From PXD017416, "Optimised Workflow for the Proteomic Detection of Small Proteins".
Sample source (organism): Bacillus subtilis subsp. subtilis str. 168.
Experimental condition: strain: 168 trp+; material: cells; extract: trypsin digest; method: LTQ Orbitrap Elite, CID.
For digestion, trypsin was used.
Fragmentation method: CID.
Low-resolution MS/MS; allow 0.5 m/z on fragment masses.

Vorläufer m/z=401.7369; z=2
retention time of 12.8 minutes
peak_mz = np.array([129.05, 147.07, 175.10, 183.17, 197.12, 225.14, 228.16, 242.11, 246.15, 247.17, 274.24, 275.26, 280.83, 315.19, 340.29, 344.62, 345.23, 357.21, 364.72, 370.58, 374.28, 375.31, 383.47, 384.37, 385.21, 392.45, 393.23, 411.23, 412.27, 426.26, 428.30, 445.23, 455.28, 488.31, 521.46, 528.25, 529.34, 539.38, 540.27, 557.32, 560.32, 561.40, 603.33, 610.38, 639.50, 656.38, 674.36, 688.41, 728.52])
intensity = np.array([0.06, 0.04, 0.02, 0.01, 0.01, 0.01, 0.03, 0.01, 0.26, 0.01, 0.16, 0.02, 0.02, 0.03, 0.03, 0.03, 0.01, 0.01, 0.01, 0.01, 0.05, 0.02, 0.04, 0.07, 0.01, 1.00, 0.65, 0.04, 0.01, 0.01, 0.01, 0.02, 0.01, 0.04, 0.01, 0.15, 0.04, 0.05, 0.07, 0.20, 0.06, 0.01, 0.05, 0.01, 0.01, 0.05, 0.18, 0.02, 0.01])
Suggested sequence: KADIEVK 0.99
Calculated monoisotopic mass: 801.4596 Da
Explained intensity: 55%
Source protein: Foldase protein PrsA (prsA, P24327)
Taxon: Bacillus subtilis
Assigned peaks:
mz,ion
129.05,y(1)-H2O
147.07,y(1)
228.16,y(2)-H2O
246.15,y(2)
315.19,b(3)
392.45,prec-H2O²⁺
411.23,b(4)-NH3
412.27,b(4)-NH3 isotope
488.31,y(4)
539.38,b(5)-H2O
540.27,b(5)-NH3
557.32,b(5)
603.33,y(5)
674.36,y(6)